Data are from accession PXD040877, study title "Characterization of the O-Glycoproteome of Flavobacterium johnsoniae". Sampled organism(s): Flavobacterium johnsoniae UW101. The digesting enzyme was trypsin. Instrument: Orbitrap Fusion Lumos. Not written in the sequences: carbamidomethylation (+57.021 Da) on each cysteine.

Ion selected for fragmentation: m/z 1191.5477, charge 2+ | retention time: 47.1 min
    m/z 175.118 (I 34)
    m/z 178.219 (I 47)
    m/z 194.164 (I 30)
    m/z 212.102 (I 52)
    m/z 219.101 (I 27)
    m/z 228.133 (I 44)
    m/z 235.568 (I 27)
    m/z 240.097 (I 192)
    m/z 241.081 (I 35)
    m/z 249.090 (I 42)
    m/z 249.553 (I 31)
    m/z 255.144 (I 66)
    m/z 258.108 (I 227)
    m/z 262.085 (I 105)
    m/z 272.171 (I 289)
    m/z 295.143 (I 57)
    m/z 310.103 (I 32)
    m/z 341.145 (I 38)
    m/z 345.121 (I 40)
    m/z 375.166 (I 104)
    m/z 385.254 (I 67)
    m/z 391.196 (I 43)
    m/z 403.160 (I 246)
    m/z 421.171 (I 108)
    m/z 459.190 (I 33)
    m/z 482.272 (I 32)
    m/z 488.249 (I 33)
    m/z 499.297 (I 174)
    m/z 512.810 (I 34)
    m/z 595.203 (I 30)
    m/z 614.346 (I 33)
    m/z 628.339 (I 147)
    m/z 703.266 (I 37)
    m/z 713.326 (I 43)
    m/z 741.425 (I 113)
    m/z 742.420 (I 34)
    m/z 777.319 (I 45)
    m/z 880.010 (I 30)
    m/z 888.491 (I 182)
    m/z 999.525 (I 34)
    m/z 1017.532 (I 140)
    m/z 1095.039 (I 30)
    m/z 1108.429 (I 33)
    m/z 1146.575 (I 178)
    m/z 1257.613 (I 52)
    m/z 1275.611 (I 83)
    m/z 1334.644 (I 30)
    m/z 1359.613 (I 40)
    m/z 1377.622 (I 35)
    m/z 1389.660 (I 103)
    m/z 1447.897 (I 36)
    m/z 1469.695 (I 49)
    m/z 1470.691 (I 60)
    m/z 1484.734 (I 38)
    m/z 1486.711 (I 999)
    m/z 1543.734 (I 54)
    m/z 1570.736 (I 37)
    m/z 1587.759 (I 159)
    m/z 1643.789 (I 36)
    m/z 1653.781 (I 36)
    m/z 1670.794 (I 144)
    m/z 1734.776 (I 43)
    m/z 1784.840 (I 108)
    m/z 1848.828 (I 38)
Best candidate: EQYLNM[+15.9949]TPNEEEFLENLPR, 0.99
Modifications: oxidation on M6; Formula: C103H156N26O37S; Precursor mass error: -1.6 ppm; Explained intensity: 82%; Observed mass: 2381.081 Da; Residues whose order the peaks leave open: E1-Q2, N5-M6
Peak assignments:
y1 175.118
y2 272.171
y3 385.254
y4 499.297
y5 628.339
y6 741.425
y7 888.491
y8 1017.532
y9 1146.575
y10 1275.611
y11 1389.660
y12 1486.711
y13 1587.759
y15 1848.828
b2 258.108
b3 421.171
y2-17 255.144
y4-17 482.272
y8-18 999.525
y10-18 1257.613
y12-17 1469.695
y13-17 1570.736
y14-64 1670.794
y15-64 1784.840
b2-18 240.097
b2-17 241.081
b3-18 403.160
b6-18 777.319
int(PN) 212.102
int(LN) 228.133
int(M[+15.9949]T) 249.090
int(NM[+15.9949]) 262.085
int(PNE) 341.145
int(LNM[+15.9949]) 375.166
int(YLN) 391.196
y12-17 isotope 1470.691